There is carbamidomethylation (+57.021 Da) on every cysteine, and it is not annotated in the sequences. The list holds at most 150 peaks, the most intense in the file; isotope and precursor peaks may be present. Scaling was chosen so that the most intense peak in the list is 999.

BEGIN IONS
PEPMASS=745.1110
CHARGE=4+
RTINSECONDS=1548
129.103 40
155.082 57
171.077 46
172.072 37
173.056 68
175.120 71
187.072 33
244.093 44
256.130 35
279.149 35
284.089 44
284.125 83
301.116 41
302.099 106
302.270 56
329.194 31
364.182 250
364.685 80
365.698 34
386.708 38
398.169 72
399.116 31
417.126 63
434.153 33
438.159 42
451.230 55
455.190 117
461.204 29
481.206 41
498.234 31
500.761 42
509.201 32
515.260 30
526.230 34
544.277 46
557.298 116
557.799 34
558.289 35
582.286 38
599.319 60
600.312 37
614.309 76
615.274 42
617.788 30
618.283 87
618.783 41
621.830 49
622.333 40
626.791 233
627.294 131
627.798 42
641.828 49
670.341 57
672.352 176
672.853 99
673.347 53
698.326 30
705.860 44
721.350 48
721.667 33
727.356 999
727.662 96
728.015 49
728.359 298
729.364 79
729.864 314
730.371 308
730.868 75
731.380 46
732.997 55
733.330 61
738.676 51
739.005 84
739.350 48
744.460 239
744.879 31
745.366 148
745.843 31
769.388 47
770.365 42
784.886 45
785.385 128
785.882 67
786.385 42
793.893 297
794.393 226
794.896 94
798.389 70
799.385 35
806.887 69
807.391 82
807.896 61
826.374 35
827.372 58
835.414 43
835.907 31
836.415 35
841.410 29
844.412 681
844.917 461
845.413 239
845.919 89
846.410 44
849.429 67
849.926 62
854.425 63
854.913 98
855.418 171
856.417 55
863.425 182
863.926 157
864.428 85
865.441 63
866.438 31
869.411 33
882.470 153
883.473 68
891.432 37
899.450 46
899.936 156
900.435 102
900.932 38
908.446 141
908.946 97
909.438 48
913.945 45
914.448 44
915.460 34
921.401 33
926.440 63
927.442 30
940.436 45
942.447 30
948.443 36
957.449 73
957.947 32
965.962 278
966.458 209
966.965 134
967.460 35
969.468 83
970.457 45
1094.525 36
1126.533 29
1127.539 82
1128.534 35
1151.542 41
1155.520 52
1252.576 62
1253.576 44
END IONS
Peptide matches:
- NGEKGETGAP(+15.99)GLKGENGLPGENGAP(+15.99)GPMGPR, 0.70
Peak assignments: 727.36 y7; 728.36 y7 isotope; 364.18 y7 2+; 626.79 y13 2+; 863.43 b18 2+; 855.42 y9; 863.93 b18 2+ isotope; 627.29 y13 2+ isotope; 455.19 internal PGENG; 854.91 b18-NH3 2+; 618.28 y13-NH3 2+; 864.43 b18 2+ 2nd isotope; 969.47 y10; 284.13 internal PGE; 1127.54 b12; 807.39 b17 2+ isotope; 364.69 y7 2+ isotope; 729.36 y7 2nd isotope; 614.31 y6; 398.17 internal PGEN; 175.12 y1; 798.39 y8; 806.89 b17 2+; 854.43 b18-H2O 2+; 1252.58 y13; 807.90 b17 2+ 2nd isotope; 856.42 y9 isotope; 1155.52 y12; 721.35 b15 2+; 284.09 b3-NH3; 1253.58 y13 isotope; 627.80 y13 2+ 2nd isotope; 615.27 b6; 618.78 y13-NH3 2+ isotope; 301.12 b3; 172.07 b2; 1094.53 y23-NH3 2+; 279.15 y5 2+; 826.37 b9-H2O; 1128.53 b12 isotope; 526.23 internal PGENGA; 329.19 y3; 617.79 y13-H2O 2+

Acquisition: The sample derives from Homo sapiens. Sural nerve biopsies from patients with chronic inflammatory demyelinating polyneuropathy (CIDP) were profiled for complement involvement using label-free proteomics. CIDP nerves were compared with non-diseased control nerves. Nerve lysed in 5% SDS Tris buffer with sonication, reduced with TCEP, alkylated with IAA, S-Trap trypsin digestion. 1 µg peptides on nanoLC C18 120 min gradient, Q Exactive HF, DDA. Sample conditions: material: sural nerve. Protease: trypsin. The spectra come from Q Exactive HF, and fragmentation was by HCD.